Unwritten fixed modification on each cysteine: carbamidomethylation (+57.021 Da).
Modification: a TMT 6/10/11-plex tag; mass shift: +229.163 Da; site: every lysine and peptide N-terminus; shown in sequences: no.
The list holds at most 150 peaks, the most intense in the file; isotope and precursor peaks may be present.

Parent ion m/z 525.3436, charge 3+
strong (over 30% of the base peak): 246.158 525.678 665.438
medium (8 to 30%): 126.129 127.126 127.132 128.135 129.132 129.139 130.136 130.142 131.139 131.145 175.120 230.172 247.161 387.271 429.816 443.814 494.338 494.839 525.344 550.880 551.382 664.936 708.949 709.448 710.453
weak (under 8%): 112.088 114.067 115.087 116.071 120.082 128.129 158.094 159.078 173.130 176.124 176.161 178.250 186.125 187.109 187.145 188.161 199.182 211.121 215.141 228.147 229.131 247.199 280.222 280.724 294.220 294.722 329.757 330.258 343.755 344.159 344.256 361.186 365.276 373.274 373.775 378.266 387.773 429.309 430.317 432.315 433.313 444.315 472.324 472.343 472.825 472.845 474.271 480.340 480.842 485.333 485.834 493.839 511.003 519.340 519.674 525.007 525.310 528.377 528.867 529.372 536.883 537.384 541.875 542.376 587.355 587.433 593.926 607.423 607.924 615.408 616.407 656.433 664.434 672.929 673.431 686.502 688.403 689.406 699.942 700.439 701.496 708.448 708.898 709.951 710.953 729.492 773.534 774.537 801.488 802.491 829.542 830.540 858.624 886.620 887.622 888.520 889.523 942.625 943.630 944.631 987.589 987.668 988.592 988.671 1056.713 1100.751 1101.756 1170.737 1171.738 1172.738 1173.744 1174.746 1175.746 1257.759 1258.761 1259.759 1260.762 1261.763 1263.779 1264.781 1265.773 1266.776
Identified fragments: 175.120 y1, 246.158 y2, 361.186 y3, 474.271 y4, 587.355 y5, 688.403 y6, 801.488 y7, 888.520 y8, 987.589 y9, 587.433 b1, 294.220 b1^2, 686.502 b2, 343.755 b2^2, 773.534 b3, 387.271 b3^2, 886.620 b4, 443.814 b4^2, 987.668 b5, 494.338 b5^2, 1100.751 b6, 550.880 b6^2, 607.423 b7^2, 664.936 b8^2, 158.094 y1-17, 228.147 y2-18, 229.131 y2-17, 344.159 y3-17, 378.266 b3-18^2, 485.333 b5-18^2, 541.875 b6-18^2, 858.624 a4, 519.340 p-18^3, 525.344 p^3, 187.109 int(VS), 187.145 int(IT-28), 215.141 int(IT), 112.088 imm. R-17, 230.172 intact tag, 126.129 reporter ion, 127.126 reporter ion, 127.132 reporter ion, 128.129 reporter ion, 128.135 reporter ion, 129.132 reporter ion, 129.139 reporter ion, 130.136 reporter ion, 130.142 reporter ion, 131.139 reporter ion, 131.145 reporter ion, 176.124 y1 M+1, 247.161 y2 M+1, 294.722 b1^2 M+1, 344.256 b2^2 M+1, 387.773 b3^2 M+1, 444.315 b4^2 M+1, 485.834 b5-18^2 M+1, 494.839 b5^2 M+1, 519.674 p-18^3 M+1, 542.376 b6-18^2 M+1, 551.382 b6^2 M+1, 607.924 b7^2 M+1, 665.438 b8^2 M+1, 689.406 y6 M+1, 774.537 b3 M+1, 802.491 y7 M+1, 887.622 b4 M+1, 889.523 y8 M+1, 988.592 y9 M+1, 988.671 b5 M+1, 1101.756 b6 M+1
Matches:
1. KVSITLIDAR (0.99)
Modified residues: only the fixed ones
Precursor error: +7.7 ppm
Bond coverage: 9 of 9
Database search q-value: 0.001
Source protein: DNA gyrase subunit B (gyrB, B8FXX0)
Position in protein: 211-220
Organism: Desulfitobacterium hafniense
Observed mass: 1573.009 Da
Stretches of unproven order: none

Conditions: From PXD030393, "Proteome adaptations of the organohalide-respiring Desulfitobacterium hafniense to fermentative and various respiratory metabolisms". This sample is of Desulfitobacterium hafniense DCB-2 origin. Experimental condition: strain: DCB-2; material: cells; extract: OFF-Gel peptide fraction; fraction: 11. Enzyme: trypsin. Instrument and fragmentation method: Orbitrap Fusion Lumos, HCD.